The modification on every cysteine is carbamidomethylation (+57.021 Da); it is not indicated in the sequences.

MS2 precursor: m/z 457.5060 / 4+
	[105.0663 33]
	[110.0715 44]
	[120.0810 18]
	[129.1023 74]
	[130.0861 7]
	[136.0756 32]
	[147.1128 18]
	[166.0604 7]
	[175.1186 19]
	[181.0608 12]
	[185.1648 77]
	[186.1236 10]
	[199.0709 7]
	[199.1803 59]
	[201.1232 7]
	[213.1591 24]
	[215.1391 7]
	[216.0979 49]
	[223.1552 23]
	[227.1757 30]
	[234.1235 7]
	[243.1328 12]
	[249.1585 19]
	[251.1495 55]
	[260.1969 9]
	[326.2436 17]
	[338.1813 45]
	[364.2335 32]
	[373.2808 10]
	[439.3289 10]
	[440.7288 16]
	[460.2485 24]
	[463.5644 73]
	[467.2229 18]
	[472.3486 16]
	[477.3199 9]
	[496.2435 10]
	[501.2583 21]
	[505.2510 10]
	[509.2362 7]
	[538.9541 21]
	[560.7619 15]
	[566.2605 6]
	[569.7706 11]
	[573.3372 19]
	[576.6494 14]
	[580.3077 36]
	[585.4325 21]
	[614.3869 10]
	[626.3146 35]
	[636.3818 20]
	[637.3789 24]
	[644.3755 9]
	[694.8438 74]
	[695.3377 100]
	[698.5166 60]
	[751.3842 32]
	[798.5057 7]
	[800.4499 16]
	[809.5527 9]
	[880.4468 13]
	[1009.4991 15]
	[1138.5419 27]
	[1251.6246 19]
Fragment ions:
175.1186  y1 +R
338.1813  y2 +Y
467.2229  y3 +E
580.3077  y4 +L
695.3377  y5 +D
880.4468  y7 +GK
440.7288  y7^2
1009.4991  y8 +E
505.2510  y8^2
1138.5419  y9 +E
569.7706  y9^2
1251.6246  y10 +L
626.3146  y10^2
694.8438  y11^2 +H
463.5644  y11^3
751.3842  y12^2 +L
501.2583  y12^3
538.9541  y13^3 +L
576.6494  y14^3 +L
213.1591  b2 +VL
326.2436  b3 +L
439.3289  b4 +L
496.2435  y8-H2O^2
560.7619  y9-H2O^2
185.1648  a2
186.1236  internal GK
199.1803  internal LL-CO
215.1391  internal LE-CO
223.1552  internal LH-CO
227.1757  internal LL
243.1328  internal LE
251.1495  internal LH
364.2335  internal LLH
477.3199  internal LLLH
509.2362  internal HLEE
110.0715  immonium H
136.0756  immonium Y
Likeliest peptide: VLLLHLEEGKDLEYR
Reliability: 0.99
Other candidates: none in contention
Modified residues: none
Molecular formula: C83H135N21O25
Backbone bonds with an ion: 13 of 14
Taxon: Mus musculus
Probably mixed in: KLSTIALALGVER (3+), giving y4 460.2485, y5 573.3372, b6 614.3869, y6 644.3755, b8 798.5057

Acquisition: The analysed material came from Mus musculus. The sample was digested using trypsin.